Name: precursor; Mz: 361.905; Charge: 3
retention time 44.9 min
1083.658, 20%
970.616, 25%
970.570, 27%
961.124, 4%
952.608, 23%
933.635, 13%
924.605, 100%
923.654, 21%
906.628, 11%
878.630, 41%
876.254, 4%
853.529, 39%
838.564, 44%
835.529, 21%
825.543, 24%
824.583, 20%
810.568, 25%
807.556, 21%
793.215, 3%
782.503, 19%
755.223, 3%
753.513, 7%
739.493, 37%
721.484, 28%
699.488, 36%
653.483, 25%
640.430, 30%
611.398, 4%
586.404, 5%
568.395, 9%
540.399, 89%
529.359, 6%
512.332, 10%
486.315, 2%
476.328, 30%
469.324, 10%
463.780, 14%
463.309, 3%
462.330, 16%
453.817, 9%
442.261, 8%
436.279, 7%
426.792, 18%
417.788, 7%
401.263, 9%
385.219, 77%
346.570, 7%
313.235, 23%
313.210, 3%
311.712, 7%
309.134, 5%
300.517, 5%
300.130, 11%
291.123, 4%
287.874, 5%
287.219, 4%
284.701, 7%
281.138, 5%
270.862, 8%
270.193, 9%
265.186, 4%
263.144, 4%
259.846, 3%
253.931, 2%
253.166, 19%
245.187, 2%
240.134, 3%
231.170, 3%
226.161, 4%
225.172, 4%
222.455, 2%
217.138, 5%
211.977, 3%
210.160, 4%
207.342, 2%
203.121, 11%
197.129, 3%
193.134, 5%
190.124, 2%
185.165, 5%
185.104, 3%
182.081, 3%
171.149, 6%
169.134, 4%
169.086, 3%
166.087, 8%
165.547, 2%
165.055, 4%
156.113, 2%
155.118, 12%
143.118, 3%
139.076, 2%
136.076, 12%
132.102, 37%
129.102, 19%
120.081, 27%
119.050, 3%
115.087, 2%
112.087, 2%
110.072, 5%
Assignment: IRDIRKAVL - 0.99
Mods: none
Formula: C48H90N16O12
Monoisotopic mass: 1082.6924 Da
Share of listed intensity explained: 28%
Bond coverage: 7 of 8
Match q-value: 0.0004
Protein match: Catenin alpha-1 (CTNNA1, P35221)
Position in protein: 622-630
Taxon: Homo sapiens
Measured neutral mass: 1082.693 Da
Explained peaks:
- 112.087: immonium R-NH3
- 132.102: y1
- 231.170: y2
- 253.166: b2-NH3
- 270.193: b2
- 385.219: b3
- 469.324: internal IRKA
- 586.404: y5
- 699.488: y6
- 782.503: b6
- 835.529: b7-H2O
- 924.605: a8
- 952.608: b8
- 970.616: y8

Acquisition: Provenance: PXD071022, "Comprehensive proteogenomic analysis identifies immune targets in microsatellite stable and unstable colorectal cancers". Organism of origin: Homo sapiens. Sample details: material: primary tumor tissue (colon); clinical group: colorectal adenocarcinoma; extract: HLA class I peptides (W6/32 immunoprecipitation). These peptides were analyzed without prior protease digestion. Tandem mass spectra were obtained on Orbitrap Ascend.